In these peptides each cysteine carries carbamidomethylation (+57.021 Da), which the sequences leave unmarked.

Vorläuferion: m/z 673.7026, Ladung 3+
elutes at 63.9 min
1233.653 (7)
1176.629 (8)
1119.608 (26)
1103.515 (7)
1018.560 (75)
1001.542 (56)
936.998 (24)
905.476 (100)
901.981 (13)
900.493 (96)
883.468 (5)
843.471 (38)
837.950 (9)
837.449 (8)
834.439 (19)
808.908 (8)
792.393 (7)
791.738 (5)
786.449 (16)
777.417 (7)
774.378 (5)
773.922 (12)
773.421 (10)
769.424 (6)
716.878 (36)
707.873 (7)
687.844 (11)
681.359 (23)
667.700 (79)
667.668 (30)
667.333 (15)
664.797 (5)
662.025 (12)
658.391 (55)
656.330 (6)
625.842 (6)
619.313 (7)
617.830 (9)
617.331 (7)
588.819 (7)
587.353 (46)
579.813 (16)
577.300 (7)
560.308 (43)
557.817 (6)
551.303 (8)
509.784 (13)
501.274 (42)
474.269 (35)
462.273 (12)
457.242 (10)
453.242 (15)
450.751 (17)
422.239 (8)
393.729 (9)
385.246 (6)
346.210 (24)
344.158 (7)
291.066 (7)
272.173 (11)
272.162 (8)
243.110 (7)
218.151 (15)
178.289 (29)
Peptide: KGYIN(+0.98)SLGALTGGQALQQAK (0.98)
Modifications: deamidation on N5
Elemental formula: C88H147N25O29
Mass error: +3.1 ppm
Share of listed intensity explained: 85%
Bond coverage: 15 of 19
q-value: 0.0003
Protein: Isocitrate lyase (aceA, P0A9G6)
Protein positions: 63-82
Annotation:
y(2) 218.15
internal-GGQ 243.11
internal-LTG 272.16
internal-TGGQ 344.16
y(3) 346.21
y(7)++ 393.73
y(8)++ 422.24
y(9)++ 450.75
b(9)++ 453.24
y(4)-NH3 457.24
b(4) 462.27
y(4) 474.27
y(10)++ 501.27
b(10)++ 509.78
b(11)-H2O++ 551.30
y(11)++ 557.82
b(11)++ 560.31
b(5) 577.30
b(12)-H2O++ 579.81
y(5) 587.35
b(12)++ 588.82
b(13)++ 617.33
b(13)++ isotope 617.83
y(6) 658.39
precursor-H2O+++ 667.70
b(14)++ 681.36
b(15)-H2O++ 707.87
b(15)++ 716.88
y(7)-NH3 769.42
b(16)++ 773.42
b(16)++ isotope 773.92
b(7) 777.42
y(7) 786.45
b(8) 834.44
b(17)++ 837.45
b(17)++ isotope 837.95
y(8) 843.47
y(9)-NH3 883.47
y(9) 900.49
b(9) 905.48
b(19)++ 937.00
y(10) 1001.54
b(10) 1018.56
b(11) 1119.61
b(12) 1176.63
b(13) 1233.65

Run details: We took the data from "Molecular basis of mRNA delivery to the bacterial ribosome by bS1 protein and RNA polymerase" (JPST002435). In terms of species, the sample is from Escherichia coli. Conditions of this sample: fraction: peptide SEC fraction 10. Proteolysis was carried out with trypsin. Fragment spectra were generated by HCD and measured on Orbitrap Fusion Lumos.